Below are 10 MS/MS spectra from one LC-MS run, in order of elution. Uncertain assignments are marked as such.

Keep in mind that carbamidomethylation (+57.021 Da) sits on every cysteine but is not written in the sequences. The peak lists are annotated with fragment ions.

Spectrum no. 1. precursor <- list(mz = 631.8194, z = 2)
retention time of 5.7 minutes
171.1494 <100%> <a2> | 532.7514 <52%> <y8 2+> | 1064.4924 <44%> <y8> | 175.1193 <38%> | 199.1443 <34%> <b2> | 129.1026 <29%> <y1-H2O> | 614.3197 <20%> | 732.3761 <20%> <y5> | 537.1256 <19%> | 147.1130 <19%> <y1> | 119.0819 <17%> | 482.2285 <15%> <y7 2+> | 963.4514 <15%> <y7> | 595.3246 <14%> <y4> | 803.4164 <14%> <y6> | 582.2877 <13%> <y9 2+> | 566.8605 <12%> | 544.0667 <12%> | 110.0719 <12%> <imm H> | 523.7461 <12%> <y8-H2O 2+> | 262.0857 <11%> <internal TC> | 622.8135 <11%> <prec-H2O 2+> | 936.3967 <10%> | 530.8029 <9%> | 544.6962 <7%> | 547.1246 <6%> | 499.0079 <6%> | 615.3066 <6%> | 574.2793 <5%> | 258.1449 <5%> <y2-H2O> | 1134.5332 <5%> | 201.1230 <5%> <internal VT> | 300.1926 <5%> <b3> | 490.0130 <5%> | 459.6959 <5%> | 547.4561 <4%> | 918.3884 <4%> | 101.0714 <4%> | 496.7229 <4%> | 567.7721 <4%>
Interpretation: VVTCAHRYEK (99%)
Explained intensity: 68%
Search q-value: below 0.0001
Protein: Integrin alpha-6 (Itga6, Q61739)
Neutral mass: 1261.624 Da

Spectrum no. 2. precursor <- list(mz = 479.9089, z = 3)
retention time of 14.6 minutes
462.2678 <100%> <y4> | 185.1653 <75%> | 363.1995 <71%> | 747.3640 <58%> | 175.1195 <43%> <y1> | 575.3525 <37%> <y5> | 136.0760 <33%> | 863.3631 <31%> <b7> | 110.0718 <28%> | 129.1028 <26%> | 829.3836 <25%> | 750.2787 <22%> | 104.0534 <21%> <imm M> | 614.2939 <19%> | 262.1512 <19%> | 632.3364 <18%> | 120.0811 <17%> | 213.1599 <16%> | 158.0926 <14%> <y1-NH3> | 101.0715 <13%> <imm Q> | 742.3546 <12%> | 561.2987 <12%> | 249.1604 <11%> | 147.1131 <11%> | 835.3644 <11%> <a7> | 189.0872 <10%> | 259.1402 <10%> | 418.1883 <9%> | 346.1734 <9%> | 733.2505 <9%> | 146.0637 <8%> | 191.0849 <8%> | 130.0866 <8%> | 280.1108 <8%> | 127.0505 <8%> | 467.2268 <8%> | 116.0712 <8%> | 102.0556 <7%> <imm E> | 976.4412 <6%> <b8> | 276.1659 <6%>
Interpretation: LMEMEQTLSSLR (90%)
Explained intensity: 33%
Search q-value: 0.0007
Protein: ABC-type organic anion transporter ABCA8B (Abca8b, Q8K440)
Neutral mass: 1436.705 Da

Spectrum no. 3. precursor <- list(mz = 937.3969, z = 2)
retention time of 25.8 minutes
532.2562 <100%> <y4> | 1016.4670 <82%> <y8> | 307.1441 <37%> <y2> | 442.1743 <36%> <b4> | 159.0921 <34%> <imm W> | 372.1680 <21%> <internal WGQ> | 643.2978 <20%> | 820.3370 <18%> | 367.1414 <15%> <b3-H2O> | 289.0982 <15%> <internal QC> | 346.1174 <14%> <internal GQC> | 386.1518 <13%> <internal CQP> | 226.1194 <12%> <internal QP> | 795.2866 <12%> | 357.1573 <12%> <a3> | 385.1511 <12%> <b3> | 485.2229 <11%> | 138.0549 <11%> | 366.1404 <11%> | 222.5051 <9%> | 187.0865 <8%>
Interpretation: (-17.03)-QSWGQCQPVCQPQCK (90%)
Explained intensity: 80%
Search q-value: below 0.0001
Protein: Nephronectin (Npnt, Q91V88)
Neutral mass: 1872.779 Da

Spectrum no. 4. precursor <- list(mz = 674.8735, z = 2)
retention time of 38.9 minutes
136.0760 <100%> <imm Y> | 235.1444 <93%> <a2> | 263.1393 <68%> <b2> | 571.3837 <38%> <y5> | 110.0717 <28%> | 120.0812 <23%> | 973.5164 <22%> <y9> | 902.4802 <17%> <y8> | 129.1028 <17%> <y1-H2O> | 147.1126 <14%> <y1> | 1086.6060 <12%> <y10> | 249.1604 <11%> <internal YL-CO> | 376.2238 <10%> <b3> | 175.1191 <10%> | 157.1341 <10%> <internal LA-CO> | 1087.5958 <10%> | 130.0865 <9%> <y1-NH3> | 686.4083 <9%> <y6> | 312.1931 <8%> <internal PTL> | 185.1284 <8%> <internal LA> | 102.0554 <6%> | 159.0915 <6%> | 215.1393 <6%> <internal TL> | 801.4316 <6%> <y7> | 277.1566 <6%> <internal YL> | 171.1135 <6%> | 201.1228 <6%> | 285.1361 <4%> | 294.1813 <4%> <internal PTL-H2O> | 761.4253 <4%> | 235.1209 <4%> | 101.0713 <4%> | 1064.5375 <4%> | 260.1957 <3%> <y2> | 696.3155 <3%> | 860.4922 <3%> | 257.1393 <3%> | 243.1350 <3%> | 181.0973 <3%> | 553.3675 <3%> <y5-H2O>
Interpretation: VYLATDDPTLLK (99%)
Explained intensity: 79%
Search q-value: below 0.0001
Protein: Alpha-(1,6)-fucosyltransferase (Fut8, Q9WTS2)
Neutral mass: 1347.732 Da

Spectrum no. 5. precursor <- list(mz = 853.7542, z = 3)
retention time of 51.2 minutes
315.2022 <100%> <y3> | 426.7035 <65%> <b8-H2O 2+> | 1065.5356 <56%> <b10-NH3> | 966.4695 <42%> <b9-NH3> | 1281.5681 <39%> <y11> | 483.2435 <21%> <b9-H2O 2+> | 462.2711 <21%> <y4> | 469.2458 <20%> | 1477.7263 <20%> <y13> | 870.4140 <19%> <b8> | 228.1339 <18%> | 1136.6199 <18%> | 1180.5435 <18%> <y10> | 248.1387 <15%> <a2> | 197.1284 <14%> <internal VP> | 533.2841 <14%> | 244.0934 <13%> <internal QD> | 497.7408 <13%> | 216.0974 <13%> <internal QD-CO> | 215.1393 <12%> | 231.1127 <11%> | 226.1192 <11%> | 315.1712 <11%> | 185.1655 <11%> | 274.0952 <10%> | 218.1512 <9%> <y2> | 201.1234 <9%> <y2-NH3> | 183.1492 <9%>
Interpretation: QFASLEHGIVPVTSDCQDLFPAK (90%)
Explained intensity: 75%
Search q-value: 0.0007
Protein: THO complex subunit 5 homolog (Thoc5, Q8BKT7)
Neutral mass: 2558.241 Da

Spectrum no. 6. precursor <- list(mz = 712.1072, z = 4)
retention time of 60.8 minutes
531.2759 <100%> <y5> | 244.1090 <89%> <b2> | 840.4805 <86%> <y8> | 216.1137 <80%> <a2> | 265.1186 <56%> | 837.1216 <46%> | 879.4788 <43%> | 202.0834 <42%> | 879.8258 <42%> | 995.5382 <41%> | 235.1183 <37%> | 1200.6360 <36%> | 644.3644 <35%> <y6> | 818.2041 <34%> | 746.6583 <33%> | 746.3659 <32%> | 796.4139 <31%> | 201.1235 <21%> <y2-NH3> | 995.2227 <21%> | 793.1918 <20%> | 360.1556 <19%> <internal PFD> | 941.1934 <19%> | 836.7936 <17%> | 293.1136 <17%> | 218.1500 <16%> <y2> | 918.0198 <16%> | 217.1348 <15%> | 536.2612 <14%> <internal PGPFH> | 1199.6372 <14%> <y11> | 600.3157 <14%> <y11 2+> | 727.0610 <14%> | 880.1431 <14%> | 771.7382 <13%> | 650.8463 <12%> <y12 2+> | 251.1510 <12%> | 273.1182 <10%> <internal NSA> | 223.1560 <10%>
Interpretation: GWNSAPGPFHLFPHTPFDPVLPSEAK (90%)
Explained intensity: 44%
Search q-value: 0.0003
Protein: Exostosin-like 3 (Extl3, Q9WVL6)
Neutral mass: 2844.400 Da

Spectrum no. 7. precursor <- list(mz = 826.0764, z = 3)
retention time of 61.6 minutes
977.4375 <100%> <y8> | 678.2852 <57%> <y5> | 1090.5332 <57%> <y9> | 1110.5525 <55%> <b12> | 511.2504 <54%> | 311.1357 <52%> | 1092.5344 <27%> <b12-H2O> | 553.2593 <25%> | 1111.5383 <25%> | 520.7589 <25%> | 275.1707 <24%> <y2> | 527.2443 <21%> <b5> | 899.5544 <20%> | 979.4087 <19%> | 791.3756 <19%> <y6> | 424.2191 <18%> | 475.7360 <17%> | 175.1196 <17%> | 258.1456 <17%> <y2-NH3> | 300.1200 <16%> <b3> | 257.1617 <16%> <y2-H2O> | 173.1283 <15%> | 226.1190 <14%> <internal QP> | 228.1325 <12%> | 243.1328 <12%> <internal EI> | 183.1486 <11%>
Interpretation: SPDVQPVSASAAYILGEICQDQK (90%)
Explained intensity: 58%
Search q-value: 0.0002
Protein: Ras GTPase-activating protein 2 (Rasa2, P58069)
Neutral mass: 2475.207 Da

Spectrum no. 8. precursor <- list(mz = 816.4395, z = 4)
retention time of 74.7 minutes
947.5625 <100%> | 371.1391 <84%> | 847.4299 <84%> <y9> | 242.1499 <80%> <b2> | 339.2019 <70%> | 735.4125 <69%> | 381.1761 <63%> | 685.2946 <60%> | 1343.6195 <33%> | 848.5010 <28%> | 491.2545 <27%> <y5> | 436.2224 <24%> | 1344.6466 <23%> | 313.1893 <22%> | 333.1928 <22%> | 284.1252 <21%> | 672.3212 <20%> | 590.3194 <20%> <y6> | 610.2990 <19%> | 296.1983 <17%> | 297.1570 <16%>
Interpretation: LQGLRPLTDYQVTVVALYANSIGEAVSGTAR (60%) or something unlisted (40%)
Neutral mass: 3261.729 Da

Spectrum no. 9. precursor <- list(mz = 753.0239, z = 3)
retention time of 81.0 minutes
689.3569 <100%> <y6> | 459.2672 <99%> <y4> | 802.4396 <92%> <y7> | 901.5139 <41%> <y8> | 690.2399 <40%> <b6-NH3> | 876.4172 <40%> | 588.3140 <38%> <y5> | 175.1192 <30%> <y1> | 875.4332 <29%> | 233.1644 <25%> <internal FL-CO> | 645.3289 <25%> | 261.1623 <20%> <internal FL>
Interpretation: QGDENYMEFLEVLTEGLNR (90%)
Explained intensity: 84%
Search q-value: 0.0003
Protein: Solute carrier family 12 member 7 (Slc12a7, Q9WVL3)
Neutral mass: 2256.050 Da

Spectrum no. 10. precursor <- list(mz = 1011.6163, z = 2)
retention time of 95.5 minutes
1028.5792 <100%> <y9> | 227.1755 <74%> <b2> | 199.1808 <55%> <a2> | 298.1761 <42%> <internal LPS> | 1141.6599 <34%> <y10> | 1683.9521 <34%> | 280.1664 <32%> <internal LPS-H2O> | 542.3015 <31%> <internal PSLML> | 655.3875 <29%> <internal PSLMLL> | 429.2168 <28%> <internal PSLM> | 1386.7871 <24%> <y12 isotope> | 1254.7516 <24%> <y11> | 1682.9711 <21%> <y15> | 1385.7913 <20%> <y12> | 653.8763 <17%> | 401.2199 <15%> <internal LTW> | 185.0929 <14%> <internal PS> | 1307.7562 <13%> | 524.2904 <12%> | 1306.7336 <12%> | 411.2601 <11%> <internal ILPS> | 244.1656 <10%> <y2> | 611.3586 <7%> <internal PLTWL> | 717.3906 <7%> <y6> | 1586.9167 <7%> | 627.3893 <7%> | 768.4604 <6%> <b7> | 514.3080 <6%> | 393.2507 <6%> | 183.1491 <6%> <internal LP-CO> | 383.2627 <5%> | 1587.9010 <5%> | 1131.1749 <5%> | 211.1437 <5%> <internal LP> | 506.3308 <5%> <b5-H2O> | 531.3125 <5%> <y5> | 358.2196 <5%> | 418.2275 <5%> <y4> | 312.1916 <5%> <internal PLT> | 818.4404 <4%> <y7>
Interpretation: IILPSLMLLPLTWLSSPK (99%)
Explained intensity: 82%
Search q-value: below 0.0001
Neutral mass: 2021.218 Da

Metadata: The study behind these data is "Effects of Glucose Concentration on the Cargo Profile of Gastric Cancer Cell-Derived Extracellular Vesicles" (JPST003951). Sample source (organism): Mus musculus. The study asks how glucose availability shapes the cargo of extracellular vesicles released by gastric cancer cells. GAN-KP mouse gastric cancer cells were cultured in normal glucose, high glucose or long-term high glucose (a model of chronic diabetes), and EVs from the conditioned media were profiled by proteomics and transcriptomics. Conditions of this sample: strain: GAN-KP gastric cancer cells; material: extracellular vesicles from conditioned medium. The digest was prepared with trypsin. Acquisition was done on Q Exactive.